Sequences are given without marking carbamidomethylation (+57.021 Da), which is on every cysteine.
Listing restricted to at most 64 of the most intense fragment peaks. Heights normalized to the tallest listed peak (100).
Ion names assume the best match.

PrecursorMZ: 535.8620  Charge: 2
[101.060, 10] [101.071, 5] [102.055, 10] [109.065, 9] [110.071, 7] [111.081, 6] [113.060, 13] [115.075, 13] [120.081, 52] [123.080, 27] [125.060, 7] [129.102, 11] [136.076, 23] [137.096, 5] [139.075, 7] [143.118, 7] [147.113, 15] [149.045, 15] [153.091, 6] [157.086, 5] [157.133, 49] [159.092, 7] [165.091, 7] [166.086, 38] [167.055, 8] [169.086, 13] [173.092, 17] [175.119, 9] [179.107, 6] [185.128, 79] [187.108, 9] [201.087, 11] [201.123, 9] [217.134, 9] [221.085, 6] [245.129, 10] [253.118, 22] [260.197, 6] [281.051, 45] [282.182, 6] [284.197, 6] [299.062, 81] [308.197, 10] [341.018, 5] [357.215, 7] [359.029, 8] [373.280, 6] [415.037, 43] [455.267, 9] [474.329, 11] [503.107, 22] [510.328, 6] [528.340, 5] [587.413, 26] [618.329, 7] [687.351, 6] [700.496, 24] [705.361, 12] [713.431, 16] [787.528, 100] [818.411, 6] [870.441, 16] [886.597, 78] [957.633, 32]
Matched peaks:
147.113,y1+
260.197,y2+
373.280,y3+
474.329,y4+
587.413,y5+
700.496,y6+
787.528,y7+
886.597,y8+
957.633,y9+
185.128,b2+
284.197,b3+
129.102,y1-H2O+
157.133,a2+
Call: LAVSIITLLK
Estimated confidence: firm
Mods: none
Cleavages seen: 9 of 9
Residues whose order the peaks leave open: none

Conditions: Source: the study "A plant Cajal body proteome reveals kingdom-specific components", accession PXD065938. The biological source of the sample is Nicotiana benthamiana. Sample conditions: material: leaf nuclear fractions and isolated Cajal bodies; extract: fluorescence-activated sorted nuclei and particles, crosslink reversed; method: label-free, Orbitrap Exploris 480, top20 HCD; pooled peak list. Proteolysis: trypsin. The software merged each recognised isotope cluster into one peak at charge 1.